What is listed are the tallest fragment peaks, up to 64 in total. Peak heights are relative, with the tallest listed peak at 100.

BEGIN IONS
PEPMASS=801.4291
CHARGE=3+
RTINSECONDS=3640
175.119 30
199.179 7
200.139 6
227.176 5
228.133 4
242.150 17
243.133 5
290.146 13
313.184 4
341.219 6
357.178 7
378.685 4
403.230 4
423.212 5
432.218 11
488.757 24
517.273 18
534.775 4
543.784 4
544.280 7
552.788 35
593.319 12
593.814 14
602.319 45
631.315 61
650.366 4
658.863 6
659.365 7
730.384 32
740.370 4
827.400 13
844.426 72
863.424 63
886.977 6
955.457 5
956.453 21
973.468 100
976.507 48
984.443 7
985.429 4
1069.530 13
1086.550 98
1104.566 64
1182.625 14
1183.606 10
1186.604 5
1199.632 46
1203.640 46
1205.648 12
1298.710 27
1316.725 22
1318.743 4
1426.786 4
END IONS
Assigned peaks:
175.119 y1 +R
290.146 y2 +D
403.230 y3 +L
517.273 y4 +N
631.315 y5 +N
730.384 y6 +V
844.426 y7 +N
973.468 y8 +E
1086.550 y9 +I
543.784 y9++
1199.632 y10 +L
1298.710 y11 +V
863.424 b8
432.218 b8++
976.507 b9 +I
488.757 b9++
1104.566 b10 +Q
552.788 b10++
1203.640 b11 +V
602.319 b11++
1316.725 b12 +L
658.863 b12++
357.178 y6-NH3++
827.400 y7-NH3
955.457 y8-H2O
956.453 y8-NH3
1069.530 y9-NH3
534.775 y9-H2O++
423.212 b8-H2O++
544.280 b10-NH3++
1186.604 b11-NH3
593.319 b11-H2O++
593.814 b11-NH3++
199.179 internal LI-CO
200.139 internal QV-CO
227.176 internal LI
228.133 internal QV
242.150 internal IQ
243.133 internal IE
313.184 internal AIQ
341.219 internal IQV
659.365 b12++ M+1
Peptide candidates: {"KFDVNTSAIQVLIENVNNLDR": "99%"}
Monoisotopic mass: 2401.2601 Da
Mass error: +2.2 ppm
Intensity explained: 93%
Bonds covered: 13 of 20
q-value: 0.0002
Residues the ladder does not order: K1-A8

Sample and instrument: Comparative proteomics of salivary glands from two phytophagous stink bugs, the invasive brown marmorated stink bug and the native southern green stink bug, to characterise salivary proteins potentially involved in plant-insect interactions. Salivary glands were dissected from mature females of each species and analysed by LC-MS/MS. Sample details: material: salivary glands (mature females); extract: soluble protein, trypsin digest. Digestion was done with trypsin. For these measurements the instrument was Q Exactive Plus.